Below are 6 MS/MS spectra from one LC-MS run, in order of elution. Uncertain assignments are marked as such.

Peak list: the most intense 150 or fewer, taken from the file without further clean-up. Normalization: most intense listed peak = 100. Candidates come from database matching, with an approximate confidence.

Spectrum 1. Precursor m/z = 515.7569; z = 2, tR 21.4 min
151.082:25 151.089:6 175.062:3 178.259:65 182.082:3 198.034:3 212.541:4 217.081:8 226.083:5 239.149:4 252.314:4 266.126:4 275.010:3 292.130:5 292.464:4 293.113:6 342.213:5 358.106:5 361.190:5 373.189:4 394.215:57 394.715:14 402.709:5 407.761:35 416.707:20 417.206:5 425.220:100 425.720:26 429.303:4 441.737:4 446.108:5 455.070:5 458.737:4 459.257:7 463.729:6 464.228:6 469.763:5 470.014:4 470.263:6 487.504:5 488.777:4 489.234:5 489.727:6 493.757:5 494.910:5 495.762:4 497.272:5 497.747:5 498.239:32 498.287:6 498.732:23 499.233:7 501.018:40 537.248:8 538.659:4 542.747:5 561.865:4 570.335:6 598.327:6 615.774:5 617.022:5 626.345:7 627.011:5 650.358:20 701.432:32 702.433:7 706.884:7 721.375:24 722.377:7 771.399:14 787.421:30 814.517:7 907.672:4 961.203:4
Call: NEHRIAQY (0.99)
Modifications: none
Molecular formula: C44H67N15O14
Explained intensity: 40%
Measured neutral mass: 1029.499 Da
Order taken from the database: I5-A6
Fragment matches:
  182.082 y1
  650.358 y5
  787.421 y6
  394.215 y6²⁺
  458.737 y7²⁺
  537.248 b4
  721.375 b6
  361.190 b6²⁺
  425.220 b7²⁺
  292.130 y2-H2O
  293.113 y2-NH3
  226.083 b2-H2O
  416.707 b7-NH3²⁺
  394.715 y6²⁺+i
  417.206 b7-NH3²⁺+i
  425.720 b7²⁺+i
  722.377 b6+i

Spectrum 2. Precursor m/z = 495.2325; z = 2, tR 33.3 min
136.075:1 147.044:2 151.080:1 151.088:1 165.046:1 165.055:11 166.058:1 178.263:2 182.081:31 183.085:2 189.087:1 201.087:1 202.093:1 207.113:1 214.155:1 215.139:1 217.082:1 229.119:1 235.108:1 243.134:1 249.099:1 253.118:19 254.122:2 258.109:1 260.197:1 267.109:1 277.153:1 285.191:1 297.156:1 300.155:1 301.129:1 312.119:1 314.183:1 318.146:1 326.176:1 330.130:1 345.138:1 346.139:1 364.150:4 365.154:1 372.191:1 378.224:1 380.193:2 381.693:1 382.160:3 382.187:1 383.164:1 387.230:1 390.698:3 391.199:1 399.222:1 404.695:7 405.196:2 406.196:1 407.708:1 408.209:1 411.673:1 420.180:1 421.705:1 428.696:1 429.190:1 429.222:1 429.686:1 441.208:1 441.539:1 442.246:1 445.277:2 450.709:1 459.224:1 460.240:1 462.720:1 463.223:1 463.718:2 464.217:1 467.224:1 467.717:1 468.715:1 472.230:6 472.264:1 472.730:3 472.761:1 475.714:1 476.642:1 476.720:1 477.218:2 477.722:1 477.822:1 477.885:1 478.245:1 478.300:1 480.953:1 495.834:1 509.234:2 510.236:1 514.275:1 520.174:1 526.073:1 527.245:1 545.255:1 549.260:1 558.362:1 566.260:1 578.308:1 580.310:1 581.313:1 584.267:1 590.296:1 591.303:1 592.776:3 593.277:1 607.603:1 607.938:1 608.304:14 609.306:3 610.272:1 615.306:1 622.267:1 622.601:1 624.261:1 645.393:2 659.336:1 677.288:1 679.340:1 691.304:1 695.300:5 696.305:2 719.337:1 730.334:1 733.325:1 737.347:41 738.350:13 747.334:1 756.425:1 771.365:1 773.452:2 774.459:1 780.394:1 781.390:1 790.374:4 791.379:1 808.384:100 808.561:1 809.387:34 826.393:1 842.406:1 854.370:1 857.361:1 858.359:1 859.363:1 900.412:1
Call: IEHEVEAY (0.99)
Modifications: none
Molecular formula: C44H64N10O16
Explained intensity: 78%
Measured neutral mass: 988.450 Da
Order taken from the database: I1-E2
Fragment matches:
  182.081 y1
  253.118 y2
  382.160 y3
  610.272 y5
  747.334 y6
  243.134 b2
  380.193 b3
  509.234 b4
  608.304 b5
  737.347 b6
  808.384 b7
  404.695 b7²⁺
  235.108 y2-H2O
  364.150 y3-H2O
  463.223 y4-H2O
  858.359 y7-H2O
  429.686 y7-H2O²⁺
  590.296 b5-H2O
  719.337 b6-H2O
  790.374 b7-H2O
  215.139 a2
  580.310 a5
  780.394 a7
  201.087 int(EA)
  229.119 int(EV)
  249.099 int(EH-H2O)
  267.109 int(EH)
  300.155 int(VEA)
  136.075 immonium Y
  183.085 y1+i
  254.122 y2+i
  365.154 y3-H2O+i
  383.164 y3+i
  405.196 b7²⁺+i
  510.236 b4+i
  581.313 a5+i
  591.303 b5-H2O+i
  609.306 b5+i
  738.350 b6+i
  791.379 b7-H2O+i
  809.387 b7+i
  859.363 y7-H2O+i
Likely also present: SEQSLGQKL (2+, m/z 495.27): b2 217.082, y2 260.197, b3 345.138, y4 445.277, b5 545.255, y5 558.362, y6 645.393, b7 730.334, y7 773.452

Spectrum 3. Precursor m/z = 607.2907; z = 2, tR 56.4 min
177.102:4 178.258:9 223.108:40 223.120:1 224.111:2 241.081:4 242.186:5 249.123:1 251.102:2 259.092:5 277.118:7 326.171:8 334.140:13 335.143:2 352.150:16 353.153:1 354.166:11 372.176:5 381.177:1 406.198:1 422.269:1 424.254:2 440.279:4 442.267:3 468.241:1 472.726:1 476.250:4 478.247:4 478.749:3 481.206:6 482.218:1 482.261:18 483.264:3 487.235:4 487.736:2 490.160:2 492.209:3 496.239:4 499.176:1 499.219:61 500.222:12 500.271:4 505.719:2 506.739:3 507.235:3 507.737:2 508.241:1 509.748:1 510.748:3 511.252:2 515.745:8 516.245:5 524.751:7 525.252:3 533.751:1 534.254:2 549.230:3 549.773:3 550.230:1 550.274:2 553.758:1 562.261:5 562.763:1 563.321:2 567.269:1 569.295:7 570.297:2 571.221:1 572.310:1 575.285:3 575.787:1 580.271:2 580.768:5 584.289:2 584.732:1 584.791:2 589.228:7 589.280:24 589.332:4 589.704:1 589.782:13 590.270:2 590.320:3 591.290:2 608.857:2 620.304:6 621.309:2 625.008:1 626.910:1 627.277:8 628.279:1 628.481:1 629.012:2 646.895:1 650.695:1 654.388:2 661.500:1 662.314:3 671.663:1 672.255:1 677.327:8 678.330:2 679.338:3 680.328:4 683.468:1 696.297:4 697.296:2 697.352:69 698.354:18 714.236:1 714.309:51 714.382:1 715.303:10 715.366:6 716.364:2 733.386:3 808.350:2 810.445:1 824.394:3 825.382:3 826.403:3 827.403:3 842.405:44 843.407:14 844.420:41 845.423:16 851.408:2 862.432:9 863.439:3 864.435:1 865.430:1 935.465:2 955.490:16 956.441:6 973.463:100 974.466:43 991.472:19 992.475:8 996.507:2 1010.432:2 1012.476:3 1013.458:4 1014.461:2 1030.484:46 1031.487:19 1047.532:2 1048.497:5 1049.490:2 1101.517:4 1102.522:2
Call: EEIKSQFEGF (0.99)
Modifications: none
Molecular formula: C55H80N12O19
Explained intensity: 76%
Measured neutral mass: 1212.567 Da
Order taken from the database: none
Fragment matches:
  223.108 y2
  352.150 y3
  499.219 y4
  627.277 y5
  714.309 y6
  842.405 y7
  955.490 y8
  478.247 y8²⁺
  259.092 b2
  372.176 b3
  500.271 b4
  715.366 b6
  862.432 b7
  991.472 b8
  496.239 b8²⁺
  1048.497 b9
  524.751 b9²⁺
  334.140 y3-H2O
  481.206 y4-H2O
  696.297 y6-H2O
  824.394 y7-H2O
  825.382 y7-NH3
  534.254 y9-NH3²⁺
  241.081 b2-H2O
  354.166 b3-H2O
  482.261 b4-H2O
  569.295 b5-H2O
  697.352 b6-H2O
  844.420 b7-H2O
  973.463 b8-H2O
  487.235 b8-H2O²⁺
  1030.484 b9-H2O
  515.745 b9-H2O²⁺
  242.186 int(IK)
  249.123 int(FE-CO)
  277.118 int(FE)
  492.209 int(SQFE)
  224.111 y2+i
  335.143 y3-H2O+i
  353.153 y3+i
  478.749 y8²⁺+i
  483.264 b4-H2O+i
  487.736 b8-H2O²⁺+i
  500.222 y4+i
  516.245 b9-H2O²⁺+i
  525.252 b9²⁺+i
  570.297 b5-H2O+i
  628.279 y5+i
  697.296 y6-H2O+i
  698.354 b6-H2O+i
  716.364 b6+i
  843.407 y7+i
  845.423 b7-H2O+i
  863.439 b7+i
  864.435 b7+2i
  974.466 b8-H2O+i
  992.475 b8+i
  1031.487 b9-H2O+i

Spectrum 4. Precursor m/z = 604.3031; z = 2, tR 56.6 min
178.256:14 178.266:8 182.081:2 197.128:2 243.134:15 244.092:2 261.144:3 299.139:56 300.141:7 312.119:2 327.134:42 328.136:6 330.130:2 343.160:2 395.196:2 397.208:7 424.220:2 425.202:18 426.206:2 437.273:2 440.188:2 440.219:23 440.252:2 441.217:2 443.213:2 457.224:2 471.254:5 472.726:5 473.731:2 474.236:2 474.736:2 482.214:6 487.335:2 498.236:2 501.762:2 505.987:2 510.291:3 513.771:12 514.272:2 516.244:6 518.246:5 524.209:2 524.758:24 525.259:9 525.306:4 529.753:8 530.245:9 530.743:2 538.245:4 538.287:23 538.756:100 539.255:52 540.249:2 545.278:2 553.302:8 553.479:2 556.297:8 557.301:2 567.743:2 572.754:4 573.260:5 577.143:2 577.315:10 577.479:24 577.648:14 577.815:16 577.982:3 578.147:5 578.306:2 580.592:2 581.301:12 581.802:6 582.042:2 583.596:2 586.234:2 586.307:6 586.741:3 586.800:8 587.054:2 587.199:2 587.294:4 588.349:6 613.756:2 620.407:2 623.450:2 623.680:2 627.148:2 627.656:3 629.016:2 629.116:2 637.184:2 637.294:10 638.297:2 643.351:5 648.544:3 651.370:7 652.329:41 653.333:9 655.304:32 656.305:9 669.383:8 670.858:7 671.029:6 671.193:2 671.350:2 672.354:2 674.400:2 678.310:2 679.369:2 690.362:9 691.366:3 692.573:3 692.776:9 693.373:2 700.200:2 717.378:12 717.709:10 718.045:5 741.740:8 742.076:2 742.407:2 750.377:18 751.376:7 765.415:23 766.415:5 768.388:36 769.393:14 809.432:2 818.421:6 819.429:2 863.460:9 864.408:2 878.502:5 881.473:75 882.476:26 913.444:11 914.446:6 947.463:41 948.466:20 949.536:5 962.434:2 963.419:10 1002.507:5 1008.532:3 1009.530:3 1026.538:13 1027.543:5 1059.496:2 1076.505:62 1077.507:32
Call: YYIIHQEEI (0.99)
Modifications: none
Molecular formula: C57H82N12O17
Explained intensity: 56%
Measured neutral mass: 1206.592 Da
Order taken from the database: none
Fragment matches:
  261.144 y2
  518.246 y4
  655.304 y5
  768.388 y6
  881.473 y7
  327.134 b2
  440.219 b3
  553.302 b4
  690.362 b5
  818.421 b6
  947.463 b7
  1076.505 b8
  538.756 b8²⁺
  243.134 y2-H2O
  637.294 y5-H2O
  750.377 y6-H2O
  863.460 y7-H2O
  513.771 y8-H2O²⁺
  529.753 b8-H2O²⁺
  530.245 b8-NH3²⁺
  299.139 a2
  525.306 a4
  524.209 int(HQEE)
  300.141 a2+i
  328.136 b2+i
  514.272 y8-H2O²⁺+i
  530.743 b8-NH3²⁺+i
  539.255 b8²⁺+i
  638.297 y5-H2O+i
  656.305 y5+i
  691.366 b5+i
  751.376 y6-H2O+i
  769.393 y6+i
  819.429 b6+i
  882.476 y7+i
  948.466 b7+i
  1077.507 b8+i
Likely also present: EEALILDNKY (2+, m/z 604.31): y1 182.081, b3 330.130, y3 424.220, b4 443.213, b5 556.297, y5 652.329, b6 669.383, y6 765.415, y7 878.502, y8 949.536

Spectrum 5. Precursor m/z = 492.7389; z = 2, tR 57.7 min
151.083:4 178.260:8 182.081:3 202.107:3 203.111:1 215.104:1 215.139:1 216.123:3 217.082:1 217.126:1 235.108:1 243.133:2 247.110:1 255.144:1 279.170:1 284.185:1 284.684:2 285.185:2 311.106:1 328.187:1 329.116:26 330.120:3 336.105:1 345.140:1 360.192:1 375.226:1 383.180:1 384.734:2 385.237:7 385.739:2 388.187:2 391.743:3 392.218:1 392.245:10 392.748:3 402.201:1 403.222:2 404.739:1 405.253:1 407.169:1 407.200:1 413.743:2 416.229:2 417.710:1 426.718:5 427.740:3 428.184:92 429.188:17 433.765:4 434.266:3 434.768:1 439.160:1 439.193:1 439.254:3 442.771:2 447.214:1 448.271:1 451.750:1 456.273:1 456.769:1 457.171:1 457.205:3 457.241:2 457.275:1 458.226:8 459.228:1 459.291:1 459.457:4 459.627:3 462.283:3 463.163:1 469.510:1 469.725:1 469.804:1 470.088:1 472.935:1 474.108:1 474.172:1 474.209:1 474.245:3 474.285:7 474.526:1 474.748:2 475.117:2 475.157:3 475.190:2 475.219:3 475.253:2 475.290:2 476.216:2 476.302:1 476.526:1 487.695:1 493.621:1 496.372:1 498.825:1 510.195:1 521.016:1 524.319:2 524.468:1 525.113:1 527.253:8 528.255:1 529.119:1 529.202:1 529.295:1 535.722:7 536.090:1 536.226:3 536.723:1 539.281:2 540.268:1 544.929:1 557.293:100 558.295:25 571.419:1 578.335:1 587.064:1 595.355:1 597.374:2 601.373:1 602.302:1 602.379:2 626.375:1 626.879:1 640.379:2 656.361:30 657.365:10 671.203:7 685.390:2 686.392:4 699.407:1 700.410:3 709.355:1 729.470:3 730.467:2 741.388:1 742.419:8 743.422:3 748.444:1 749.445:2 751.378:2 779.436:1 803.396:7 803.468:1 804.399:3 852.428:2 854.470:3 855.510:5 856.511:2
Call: SEQLVVM[+15.9949]Y (0.99)
Modifications: oxidation on M7
Molecular formula: C43H69N9O15S
Explained intensity: 60%
Measured neutral mass: 983.463 Da
Order taken from the database: S1-E2
Fragment matches:
  182.081 y1
  329.116 y2
  428.184 y3
  527.253 y4
  217.082 b2
  345.140 b3
  458.226 b4
  557.293 b5
  656.361 b6
  803.396 b7
  311.106 y2-H2O
  539.281 b5-H2O
  540.268 b5-NH3
  529.295 a5
  247.110 int(VM[+15.9949])
  330.120 y2+i
  429.188 y3+i
  459.228 b4+i
  528.255 y4+i
  558.295 b5+i
  657.365 b6+i
  804.399 b7+i
Likely also present: KLFAGLVHV (2+, m/z 492.31): y2 255.144, y5 524.319, y6 595.355, b7 729.470, y7 742.419, y8 855.510

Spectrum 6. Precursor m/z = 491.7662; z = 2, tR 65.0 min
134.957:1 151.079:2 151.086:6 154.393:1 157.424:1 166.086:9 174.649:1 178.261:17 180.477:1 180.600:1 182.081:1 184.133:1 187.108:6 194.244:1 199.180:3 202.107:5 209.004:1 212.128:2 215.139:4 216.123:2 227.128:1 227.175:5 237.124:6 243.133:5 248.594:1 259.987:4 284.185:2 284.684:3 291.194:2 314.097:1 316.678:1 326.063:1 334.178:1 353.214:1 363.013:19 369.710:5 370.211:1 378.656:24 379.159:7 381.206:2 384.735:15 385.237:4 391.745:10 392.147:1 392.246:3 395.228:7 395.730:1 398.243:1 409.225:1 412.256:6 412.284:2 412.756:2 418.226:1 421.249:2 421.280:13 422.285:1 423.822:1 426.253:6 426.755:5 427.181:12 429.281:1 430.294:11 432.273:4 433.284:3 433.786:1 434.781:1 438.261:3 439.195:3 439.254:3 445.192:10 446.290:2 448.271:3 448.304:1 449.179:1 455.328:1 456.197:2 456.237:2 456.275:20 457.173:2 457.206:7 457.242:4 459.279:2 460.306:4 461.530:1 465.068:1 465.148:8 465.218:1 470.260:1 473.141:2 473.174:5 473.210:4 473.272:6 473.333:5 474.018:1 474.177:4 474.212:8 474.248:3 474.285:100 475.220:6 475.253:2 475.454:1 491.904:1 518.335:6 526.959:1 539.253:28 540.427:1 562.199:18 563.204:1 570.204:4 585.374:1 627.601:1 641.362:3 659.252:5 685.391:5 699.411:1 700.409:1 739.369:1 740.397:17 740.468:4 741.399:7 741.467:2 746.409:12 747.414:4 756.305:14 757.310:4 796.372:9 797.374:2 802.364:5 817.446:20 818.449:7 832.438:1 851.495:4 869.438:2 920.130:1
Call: LEGGLLYAF (0.55); or IEKDFIAF (0.30)
Another sequence also explains some of the peaks.
Measured neutral mass: 981.518 Da
Fragment matches for the leading candidate:
  166.086 y1
  237.124 y2
  740.397 y7
  869.438 y8
  243.133 b2
  470.260 b5
  746.409 b7
  817.446 b8
  215.139 a2
  741.399 y7+i
  747.414 b7+i
  818.449 b8+i
Likely also present: DESIPIM[+15.9949]Y (2+, m/z 492.22): y1 182.081, b4 445.192, y4 539.253, y6 739.369, b7 802.364

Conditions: Sample: Homo sapiens. The sample: material: brain tumor tissue; clinical group: medulloblastoma; extract: HLA class I immunoprecipitation (W6/32). Keep in mind that nobody digested this sample with a protease before measuring it. Spectra were recorded on Orbitrap Fusion Lumos using CID fragmentation.